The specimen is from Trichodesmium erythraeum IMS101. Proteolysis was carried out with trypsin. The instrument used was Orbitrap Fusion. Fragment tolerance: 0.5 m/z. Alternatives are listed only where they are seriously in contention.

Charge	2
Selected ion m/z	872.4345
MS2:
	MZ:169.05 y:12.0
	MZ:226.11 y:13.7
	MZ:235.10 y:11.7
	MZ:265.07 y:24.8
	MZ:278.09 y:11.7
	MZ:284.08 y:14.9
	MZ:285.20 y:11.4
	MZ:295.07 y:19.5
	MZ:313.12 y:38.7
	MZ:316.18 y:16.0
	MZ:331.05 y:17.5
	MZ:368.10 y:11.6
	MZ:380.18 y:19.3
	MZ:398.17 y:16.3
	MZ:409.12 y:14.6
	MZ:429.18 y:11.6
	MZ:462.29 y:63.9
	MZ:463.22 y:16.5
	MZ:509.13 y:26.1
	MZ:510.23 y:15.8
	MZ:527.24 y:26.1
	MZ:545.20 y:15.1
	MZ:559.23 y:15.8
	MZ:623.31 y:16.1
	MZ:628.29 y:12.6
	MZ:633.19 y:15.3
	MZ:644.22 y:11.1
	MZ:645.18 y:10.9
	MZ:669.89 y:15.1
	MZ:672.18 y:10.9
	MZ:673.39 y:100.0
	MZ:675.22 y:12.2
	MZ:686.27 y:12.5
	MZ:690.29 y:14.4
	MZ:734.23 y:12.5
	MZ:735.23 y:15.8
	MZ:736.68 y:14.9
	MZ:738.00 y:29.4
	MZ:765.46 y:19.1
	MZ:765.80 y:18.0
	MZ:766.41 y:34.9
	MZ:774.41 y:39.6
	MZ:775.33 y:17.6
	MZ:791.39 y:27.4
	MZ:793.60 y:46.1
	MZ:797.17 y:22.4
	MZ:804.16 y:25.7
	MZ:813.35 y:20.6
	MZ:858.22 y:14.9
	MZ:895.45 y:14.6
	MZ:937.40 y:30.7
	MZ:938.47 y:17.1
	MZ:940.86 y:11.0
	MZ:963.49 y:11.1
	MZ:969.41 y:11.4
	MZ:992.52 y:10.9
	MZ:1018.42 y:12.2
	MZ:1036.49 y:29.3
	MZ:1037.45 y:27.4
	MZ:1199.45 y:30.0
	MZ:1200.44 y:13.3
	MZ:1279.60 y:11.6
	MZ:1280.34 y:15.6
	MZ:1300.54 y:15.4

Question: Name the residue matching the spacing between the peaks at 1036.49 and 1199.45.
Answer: The separation is 162.96, consistent with tyrosine (Y) at residue mass 163.06.

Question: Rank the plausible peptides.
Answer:
#1 ENSITYVYTPNPAFK	secure, 99%

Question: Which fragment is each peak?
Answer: 462.29 y4; 673.39 y6; 774.41 y7; 937.40 y8; 1036.49 y9; 1199.45 y10; 1300.54 y11; 331.05 b3; 545.20 b5; 559.23 y5-NH3; 226.11 b2-H2O; 313.12 b3-H2O; 527.24 b5-H2O; 690.29 b6-H2O; 463.22 y4 M+1; 775.33 y7 M+1; 938.47 y8 M+1; 1200.44 y10 M+1

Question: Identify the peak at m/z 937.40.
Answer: That peak, m/z 937.40, is y8: the last 8 residues (YTPNPAFK), charge 1+.

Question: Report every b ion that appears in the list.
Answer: b3 and b5.